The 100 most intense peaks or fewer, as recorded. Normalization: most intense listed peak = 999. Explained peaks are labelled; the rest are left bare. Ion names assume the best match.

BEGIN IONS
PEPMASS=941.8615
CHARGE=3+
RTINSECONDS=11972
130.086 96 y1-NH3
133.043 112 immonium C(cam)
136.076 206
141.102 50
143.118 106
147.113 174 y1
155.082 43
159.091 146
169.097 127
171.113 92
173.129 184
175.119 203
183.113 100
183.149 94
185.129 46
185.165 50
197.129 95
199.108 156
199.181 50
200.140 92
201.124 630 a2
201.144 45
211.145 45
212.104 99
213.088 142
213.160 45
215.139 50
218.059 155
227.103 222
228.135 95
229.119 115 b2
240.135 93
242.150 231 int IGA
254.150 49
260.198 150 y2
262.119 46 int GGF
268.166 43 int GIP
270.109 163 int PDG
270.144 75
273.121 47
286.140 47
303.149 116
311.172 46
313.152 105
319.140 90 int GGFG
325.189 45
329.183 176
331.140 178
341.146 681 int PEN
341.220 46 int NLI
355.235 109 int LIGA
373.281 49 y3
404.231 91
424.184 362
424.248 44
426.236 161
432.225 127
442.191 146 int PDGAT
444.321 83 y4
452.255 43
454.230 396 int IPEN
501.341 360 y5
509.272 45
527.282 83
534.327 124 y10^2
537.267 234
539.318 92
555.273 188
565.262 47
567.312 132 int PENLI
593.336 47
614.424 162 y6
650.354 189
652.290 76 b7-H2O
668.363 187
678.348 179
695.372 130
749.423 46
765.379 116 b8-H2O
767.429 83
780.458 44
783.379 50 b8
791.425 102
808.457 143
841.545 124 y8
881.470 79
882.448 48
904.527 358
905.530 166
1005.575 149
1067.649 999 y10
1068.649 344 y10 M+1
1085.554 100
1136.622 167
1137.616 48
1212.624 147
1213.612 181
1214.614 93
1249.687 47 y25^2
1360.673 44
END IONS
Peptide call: DIPDGATILVGGFGLC(cam)GIPENLIGALLK (highly likely, 90%)
Formula: C128H211N31O38S; Precursor mass error: +13.3 ppm; Cleavages seen: 11 of 27; Organism: Felis catus; Neutral mass: 2822.563 Da; Order not fixed by the main ion series: D1-I2, D4-I8, L9-I18, P19-E20, N21-L22

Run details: The sample analysed here came from Felis catus. Tissue homogenized in 8 M urea, reduced (TCEP), alkylated (iodoacetamide), trypsin digested, C18 cleaned; nanoLC DDA on Q Exactive HF, mostly 4 h gradients, three replicate runs per tissue. Sample details: material: brain tissue; health: healthy. Digested with trypsin. Mass spectrometer: Q Exactive HF. Fragmentation method: HCD.